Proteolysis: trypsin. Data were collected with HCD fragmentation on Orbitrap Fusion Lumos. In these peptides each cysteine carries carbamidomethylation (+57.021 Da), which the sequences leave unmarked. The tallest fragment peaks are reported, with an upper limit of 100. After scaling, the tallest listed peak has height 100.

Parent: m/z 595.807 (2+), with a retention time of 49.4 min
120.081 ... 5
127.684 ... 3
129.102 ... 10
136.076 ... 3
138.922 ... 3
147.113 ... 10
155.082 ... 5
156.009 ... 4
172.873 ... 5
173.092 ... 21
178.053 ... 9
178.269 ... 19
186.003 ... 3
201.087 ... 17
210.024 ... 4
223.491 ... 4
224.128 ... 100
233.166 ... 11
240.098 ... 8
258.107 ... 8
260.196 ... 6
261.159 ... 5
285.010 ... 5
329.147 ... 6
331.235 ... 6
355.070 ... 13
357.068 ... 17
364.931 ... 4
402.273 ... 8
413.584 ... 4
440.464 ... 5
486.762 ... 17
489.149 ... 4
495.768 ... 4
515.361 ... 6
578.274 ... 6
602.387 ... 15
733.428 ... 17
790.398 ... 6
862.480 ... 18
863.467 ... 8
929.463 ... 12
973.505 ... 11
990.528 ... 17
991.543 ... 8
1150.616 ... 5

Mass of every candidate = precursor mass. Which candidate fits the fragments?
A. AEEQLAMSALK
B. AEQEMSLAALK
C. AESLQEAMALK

B. Matches among the b and y ions: 7 for A, 12 for B and 7 for C.

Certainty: very strong, 99%
Assignments: a2 (173.092) | y8 (862.480) | y7 (733.428) | y9-18^2+ (486.762) | b2 (201.087) | y9 (990.528) | y6 (602.387) | y9-17 (973.505) | y1-18 (129.102) | y1 (147.113) | y4 (402.273) | y5 (515.361) | y3 (331.235) | b3 (329.147) | y2 (260.196) | y9^2+ (495.768)